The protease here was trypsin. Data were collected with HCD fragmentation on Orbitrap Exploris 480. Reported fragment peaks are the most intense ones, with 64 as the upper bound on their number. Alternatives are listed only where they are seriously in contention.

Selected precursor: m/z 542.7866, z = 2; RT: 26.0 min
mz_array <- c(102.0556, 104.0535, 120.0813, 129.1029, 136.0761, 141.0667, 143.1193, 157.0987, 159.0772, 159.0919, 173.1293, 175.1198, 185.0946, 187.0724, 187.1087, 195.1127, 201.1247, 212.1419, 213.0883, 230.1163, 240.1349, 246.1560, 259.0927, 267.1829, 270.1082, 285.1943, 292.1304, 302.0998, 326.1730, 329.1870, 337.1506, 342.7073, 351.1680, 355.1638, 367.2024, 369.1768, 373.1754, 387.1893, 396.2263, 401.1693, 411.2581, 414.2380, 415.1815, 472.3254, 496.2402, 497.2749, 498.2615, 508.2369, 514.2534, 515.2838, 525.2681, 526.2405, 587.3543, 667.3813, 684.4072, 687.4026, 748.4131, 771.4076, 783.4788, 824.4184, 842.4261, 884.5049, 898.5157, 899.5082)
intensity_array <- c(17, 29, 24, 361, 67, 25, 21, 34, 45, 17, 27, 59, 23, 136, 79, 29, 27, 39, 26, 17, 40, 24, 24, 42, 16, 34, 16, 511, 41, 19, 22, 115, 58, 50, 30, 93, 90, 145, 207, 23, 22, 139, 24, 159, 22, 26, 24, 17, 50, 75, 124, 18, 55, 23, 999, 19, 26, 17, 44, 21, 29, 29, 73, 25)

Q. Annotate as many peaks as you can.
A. 159.08 -> a2; 175.12 -> y1; 185.09 -> PD-CO internal; 187.07 -> b2; 213.09 -> PD internal; 246.16 -> y2; 302.10 -> b3; 326.17 -> PDL internal; 342.71 -> y6^2+; 373.18 -> a4; 401.17 -> b4; 472.33 -> y4; 498.26 -> y9-H2O^2+; 587.35 -> y5; 667.38 -> y6-NH3; 684.41 -> y6; 783.48 -> y7

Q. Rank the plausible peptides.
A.
#1 ADDVPDLIAR (secure)

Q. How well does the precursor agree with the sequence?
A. The theoretical value, m/z 542.7853, yields a relative error of +2.4 ppm.

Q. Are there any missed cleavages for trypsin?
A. The peptide contains none.